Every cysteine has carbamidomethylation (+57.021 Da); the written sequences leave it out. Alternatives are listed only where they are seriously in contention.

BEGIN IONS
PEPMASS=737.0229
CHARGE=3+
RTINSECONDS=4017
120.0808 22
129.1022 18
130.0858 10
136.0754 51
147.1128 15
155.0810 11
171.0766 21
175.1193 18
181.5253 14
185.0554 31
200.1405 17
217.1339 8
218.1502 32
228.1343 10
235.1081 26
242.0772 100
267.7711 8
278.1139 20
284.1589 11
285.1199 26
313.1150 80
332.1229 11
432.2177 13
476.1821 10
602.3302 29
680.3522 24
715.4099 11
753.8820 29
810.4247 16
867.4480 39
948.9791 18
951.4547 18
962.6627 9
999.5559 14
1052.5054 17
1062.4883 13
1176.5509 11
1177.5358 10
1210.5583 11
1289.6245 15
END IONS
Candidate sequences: {"SN(-17.03)GAYNIFANDRESIENLAK": "40%"}
Annotation: imm F at 120.0808, y1-H2O at 129.1022, y1-NH3 at 130.0858, imm Y at 136.0754, y1 at 147.1128, b2 at 185.0554, y2-H2O at 200.1405, y2 at 218.1502, internal NI at 228.1343, internal AY at 235.1081, b3 at 242.0772, internal YN at 278.1139, a4 at 285.1199, b4 at 313.1150, b5 at 476.1821, y12²⁺ at 680.3522, y13²⁺ at 753.8820, y14²⁺ at 810.4247, y15²⁺ at 867.4480, y16²⁺ at 948.9791, y19-H2O²⁺ at 1052.5054

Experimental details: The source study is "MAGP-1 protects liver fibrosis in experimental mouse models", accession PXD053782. Sample from Mus musculus. Sample details: material: liver extracellular matrix scaffold; genotype: wild type (Mfap2+/+ littermate); treatment: carbon tetrachloride (CCl4) injection; time: 8 weeks of CCl4; extract: decellularized insoluble matrix, in-solution digest. Digest: trypsin. Data were collected with HCD fragmentation on LTQ Orbitrap Elite.